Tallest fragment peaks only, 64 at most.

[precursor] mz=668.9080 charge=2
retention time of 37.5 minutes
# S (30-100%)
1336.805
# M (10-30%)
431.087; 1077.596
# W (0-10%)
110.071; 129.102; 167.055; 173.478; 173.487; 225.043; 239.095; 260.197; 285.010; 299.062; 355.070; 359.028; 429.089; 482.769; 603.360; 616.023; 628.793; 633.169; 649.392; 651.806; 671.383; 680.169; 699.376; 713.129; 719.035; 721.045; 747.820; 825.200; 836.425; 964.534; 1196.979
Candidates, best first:
1. RQDISVHKLKL | 0.90
Modified residues: none | Chemical formula: C59H105N19O16 | Calculated mass: 1335.7987 Da | Error: +2.1 ppm | Explained intensity: 65% | From protein: U3 small nucleolar ribonucleoprotein protein MPP10 (MPHOSPH10, O00566) | Protein positions: 671-681
Ions assigned: 110.071 (imm. H), 260.197 (y2), 482.769 (b8++), 603.360 (b10++), 671.383 (a6), 699.376 (b6), 836.425 (b7), 964.534 (b8), 1077.596 (b9), 1336.805 (p)

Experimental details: The sample material stems from Homo sapiens. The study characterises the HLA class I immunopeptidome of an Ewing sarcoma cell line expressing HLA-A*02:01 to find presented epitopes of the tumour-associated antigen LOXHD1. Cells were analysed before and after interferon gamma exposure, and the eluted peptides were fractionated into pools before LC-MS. These peptides were analyzed without prior protease digestion. The spectra were recorded on Orbitrap Fusion.